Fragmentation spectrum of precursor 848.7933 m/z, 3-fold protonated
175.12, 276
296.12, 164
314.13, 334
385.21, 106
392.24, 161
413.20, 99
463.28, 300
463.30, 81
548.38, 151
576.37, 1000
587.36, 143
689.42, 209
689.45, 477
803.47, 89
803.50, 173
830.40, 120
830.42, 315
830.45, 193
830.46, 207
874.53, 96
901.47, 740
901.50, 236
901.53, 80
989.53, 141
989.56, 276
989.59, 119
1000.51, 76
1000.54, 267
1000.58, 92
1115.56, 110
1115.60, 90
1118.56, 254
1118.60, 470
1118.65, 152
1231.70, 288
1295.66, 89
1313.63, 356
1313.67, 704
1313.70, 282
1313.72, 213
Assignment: [+304.2054]-SALINADELPTDVAGGEALLDR
Conf.: 99%
Alternative assignments: none
Precursor mass error: +7.7 ppm | Intensity explained: 68% | Backbone bonds with an ion: 15 of 21 | Protein: Spectrin alpha, erythrocytic 1 (SPTA1, A0ABI7X200) | Residues: 381-402 | Protein's organism: Felis catus | Precursor neutral mass: 2543.358 Da | Order not fixed by the main ion series: P10-T11, G15-E17, A18-D21
Matched peaks: 576.37: b3, 901.47: y9, 1313.67: y13, 689.45: b4, 1118.60: b8, 314.13: int PTD, 463.28: b2, 1231.70: b9, 175.12: y1, 989.56: b7, 1000.54: y10, 830.45: y8, 803.50: b5, 296.12: int PTD-H2O, 392.24: b1, 548.38: a3, 587.36: y5, 1115.56: y11, 385.21: y3-H2O, 413.20: int PTDV, 874.53: b6, 1295.66: y13-H2O

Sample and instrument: The biological source of the sample is Felis catus. Conditions of this sample: time: 7 days post-infection. Digestion of the proteins employed trypsin. Instrument = TripleTOF 5600.